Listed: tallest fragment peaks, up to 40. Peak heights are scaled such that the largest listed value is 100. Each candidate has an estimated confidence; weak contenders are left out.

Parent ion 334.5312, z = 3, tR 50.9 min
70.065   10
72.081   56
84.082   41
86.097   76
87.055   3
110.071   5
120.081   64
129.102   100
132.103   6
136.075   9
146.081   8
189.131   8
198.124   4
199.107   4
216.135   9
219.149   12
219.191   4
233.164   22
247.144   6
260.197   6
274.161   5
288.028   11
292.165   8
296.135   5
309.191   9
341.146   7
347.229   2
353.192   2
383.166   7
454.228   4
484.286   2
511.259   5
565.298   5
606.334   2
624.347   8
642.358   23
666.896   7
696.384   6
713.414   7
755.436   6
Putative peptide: VFLGTHSKI (0.99)
PTMs: none; Backbone bonds with an ion: 6 of 8; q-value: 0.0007; Source protein: Tubulin polyglutamylase TTLL5 (TTLL5, Q6EMB2); Protein positions: 816-824; Organism: Homo sapiens; Neutral mass: 1000.572 Da
Identified fragments:
72.08  imm. V
84.08  imm. K-NH3
86.10  imm. L/I
110.07  imm. H
120.08  imm. F
132.10  y1
198.12  internal SK-H2O
216.14  internal SK
219.15  a2
247.14  b2
260.20  y2
296.14  internal GTH
347.23  y3
353.19  internal HSK
383.17  internal GTHS
484.29  y4
624.35  y6-H2O
642.36  y6
755.44  y7

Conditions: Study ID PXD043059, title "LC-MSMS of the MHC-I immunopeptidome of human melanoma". The specimen is from Homo sapiens. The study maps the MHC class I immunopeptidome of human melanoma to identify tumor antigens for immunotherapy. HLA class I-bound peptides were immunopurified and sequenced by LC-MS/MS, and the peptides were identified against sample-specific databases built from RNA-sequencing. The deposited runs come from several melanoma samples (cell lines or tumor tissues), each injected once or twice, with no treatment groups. Recorded for this sample: extract: MHC class I immunoprecipitated peptides. Digestion: none; peptides measured without protease treatment. Mass spectrometer used: orbitrap.